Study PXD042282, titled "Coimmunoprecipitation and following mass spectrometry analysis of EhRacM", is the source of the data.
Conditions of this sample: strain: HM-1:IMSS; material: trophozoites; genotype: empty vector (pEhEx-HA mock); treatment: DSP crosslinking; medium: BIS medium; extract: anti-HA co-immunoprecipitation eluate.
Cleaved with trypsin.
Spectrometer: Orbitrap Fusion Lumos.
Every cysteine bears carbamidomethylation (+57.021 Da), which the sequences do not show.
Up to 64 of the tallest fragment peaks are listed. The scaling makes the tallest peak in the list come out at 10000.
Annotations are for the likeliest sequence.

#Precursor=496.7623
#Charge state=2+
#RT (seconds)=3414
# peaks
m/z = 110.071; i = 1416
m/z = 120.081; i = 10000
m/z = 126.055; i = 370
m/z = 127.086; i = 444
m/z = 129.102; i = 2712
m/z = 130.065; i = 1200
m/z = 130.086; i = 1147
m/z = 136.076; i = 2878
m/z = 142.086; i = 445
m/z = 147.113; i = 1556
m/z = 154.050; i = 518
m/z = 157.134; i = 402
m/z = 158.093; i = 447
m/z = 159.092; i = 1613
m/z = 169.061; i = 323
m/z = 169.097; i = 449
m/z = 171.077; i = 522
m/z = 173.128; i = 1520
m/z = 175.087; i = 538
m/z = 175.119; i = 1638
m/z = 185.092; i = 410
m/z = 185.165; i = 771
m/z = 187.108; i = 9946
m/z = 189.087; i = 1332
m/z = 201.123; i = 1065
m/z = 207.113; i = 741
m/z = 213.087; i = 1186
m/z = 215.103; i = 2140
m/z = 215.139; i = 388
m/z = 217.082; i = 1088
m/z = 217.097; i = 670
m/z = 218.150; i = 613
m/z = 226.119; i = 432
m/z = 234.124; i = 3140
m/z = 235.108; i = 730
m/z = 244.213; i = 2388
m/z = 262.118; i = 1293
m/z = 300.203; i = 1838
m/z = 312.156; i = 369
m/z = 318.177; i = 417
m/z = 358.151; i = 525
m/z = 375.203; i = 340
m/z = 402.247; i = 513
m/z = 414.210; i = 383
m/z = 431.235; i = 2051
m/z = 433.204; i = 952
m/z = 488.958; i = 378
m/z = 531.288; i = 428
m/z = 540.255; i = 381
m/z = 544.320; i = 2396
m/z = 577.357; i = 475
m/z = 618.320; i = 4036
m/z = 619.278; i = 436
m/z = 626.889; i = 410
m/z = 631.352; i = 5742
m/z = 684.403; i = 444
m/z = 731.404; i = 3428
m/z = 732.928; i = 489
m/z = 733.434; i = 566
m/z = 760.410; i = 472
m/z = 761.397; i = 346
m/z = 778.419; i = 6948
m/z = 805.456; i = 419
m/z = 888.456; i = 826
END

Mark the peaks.
175.119 is y1 +R | 431.235 is y4 +NAA | 544.320 is y5 +L | 631.352 is y6 +S | 778.419 is y7 +F | 215.103 is b2 +DV | 158.093 is y1-NH3 | 414.210 is y4-NH3 | 760.410 is y7-H2O | 761.397 is y7-NH3 | 187.108 is a2 | 173.128 is int. SL-CO | 201.123 is int. SL | 207.113 is int. FS-CO | 217.097 is int. FS-H2O | 235.108 is int. FS | 120.081 is imm(F)

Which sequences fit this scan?
DVFSLNAAR, probability 99%

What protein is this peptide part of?
DUF62-containing protein (EHI_100370, C4M0V6), residues 127 to 135.

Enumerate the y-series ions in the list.
y1, y4, y5, y6 and y7.

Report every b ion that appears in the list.
b2.

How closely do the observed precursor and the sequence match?
The m/z calculates to 496.7616, so the error is +1.4 ppm.